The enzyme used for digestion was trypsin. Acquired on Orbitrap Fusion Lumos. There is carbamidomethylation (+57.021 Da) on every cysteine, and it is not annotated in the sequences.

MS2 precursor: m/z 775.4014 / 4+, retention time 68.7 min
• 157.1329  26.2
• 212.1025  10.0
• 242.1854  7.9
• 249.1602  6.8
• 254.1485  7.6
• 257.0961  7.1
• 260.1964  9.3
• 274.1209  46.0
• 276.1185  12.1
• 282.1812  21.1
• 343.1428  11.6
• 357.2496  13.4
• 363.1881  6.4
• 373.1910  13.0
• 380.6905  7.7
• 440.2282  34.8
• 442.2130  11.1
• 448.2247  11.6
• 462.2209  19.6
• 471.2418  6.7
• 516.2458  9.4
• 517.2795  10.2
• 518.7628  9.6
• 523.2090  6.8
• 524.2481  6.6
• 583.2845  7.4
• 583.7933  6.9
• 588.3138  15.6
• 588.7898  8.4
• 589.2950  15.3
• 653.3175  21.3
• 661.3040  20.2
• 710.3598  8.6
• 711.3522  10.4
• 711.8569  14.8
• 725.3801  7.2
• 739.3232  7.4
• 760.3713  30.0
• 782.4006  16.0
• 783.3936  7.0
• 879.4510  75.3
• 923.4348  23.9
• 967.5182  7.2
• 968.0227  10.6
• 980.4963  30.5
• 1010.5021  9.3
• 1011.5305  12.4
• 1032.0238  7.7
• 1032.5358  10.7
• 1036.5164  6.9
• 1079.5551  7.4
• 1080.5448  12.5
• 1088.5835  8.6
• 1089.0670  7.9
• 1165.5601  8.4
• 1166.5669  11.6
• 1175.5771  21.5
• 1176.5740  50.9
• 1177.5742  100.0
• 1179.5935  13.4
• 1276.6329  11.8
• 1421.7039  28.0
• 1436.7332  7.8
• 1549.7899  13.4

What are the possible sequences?
ALSDHHVYLEGTLLKPNMVTPGHACPIK
Confidence in the match: confident

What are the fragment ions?
879.4510	y8+
440.2282	y8++
980.4963	y9+
760.3713	b7+
1421.7039	y13+
157.1329	a2+
923.4348	b8+
653.3175	b12-H2O++
661.3040	b6+
462.2209	b8++
782.4006	y7+
588.3138	y5+
711.8569	y13++ M+1
357.2496	y3+
1549.7899	b14+
1166.5669	b10+ M+1
343.1428	internal PNM
442.2130	internal PNMV
968.0227	y18++ M+1
711.3522	y13++
517.2795	y4+
212.1025	internal PN
518.7628	b9++
260.1964	y2+
1088.5835	y20++
1165.5601	b10+
242.1854	y2-H2O+
1436.7332	b13+
380.6905	b7++
254.1485	b3-H2O+
1079.5551	y10+
583.2845	b10++
725.3801	y6+
967.5182	y18++
1036.5164	b9+
523.2090	internal PGHAC
524.2481	b5+
363.1881	y6++

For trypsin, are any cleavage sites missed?
None.

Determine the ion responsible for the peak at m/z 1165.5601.
m/z 1165.5601 corresponds to b10+, i.e. the first 10 residues (ALSDHHVYLE), charge 1+.

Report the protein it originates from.
Fructose-bisphosphate aldolase C (ALDOC, P09972), residues 216 to 243.